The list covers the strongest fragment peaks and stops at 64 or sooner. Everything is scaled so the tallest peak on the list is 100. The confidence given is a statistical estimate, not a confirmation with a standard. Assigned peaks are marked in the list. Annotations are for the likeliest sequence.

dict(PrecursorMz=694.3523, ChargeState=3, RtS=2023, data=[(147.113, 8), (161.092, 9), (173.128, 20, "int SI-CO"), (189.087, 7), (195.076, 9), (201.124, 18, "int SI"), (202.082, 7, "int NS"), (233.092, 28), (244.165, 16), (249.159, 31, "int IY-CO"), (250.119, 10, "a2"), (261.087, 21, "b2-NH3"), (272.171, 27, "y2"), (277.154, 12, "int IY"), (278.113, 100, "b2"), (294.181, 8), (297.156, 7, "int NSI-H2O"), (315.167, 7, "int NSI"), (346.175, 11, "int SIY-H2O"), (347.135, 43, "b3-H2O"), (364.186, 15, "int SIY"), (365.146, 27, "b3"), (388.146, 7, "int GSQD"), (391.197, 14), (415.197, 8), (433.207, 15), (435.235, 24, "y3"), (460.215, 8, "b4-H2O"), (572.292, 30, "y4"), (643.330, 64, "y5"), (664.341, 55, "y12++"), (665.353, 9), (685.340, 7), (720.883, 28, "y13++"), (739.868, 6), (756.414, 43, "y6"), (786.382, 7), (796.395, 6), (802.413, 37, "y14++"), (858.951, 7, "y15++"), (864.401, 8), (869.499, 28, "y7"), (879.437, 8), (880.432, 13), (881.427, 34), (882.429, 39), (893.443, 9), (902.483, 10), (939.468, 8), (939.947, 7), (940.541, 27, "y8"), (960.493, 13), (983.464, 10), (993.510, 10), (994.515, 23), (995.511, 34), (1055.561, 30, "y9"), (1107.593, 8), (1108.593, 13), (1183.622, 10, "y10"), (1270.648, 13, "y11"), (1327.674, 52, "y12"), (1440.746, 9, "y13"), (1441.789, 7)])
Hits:
1. YNSIYIGSQDALIAHYPR	99%
Modified residues: none
Error: -1.3 ppm
Intensity explained: 67%
Bonds covered: 15 of 17
Taxon: Homo sapiens
Neutral mass: 2080.035 Da

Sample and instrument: Organism(s): Homo sapiens. Conditions of this sample: run type: fraction series; strain: Hep3B; material: cells; health: hepatocellular carcinoma; method: Q Exactive, data-dependent LC-MS/MS; fraction: fraction 9. Frag. method: HCD.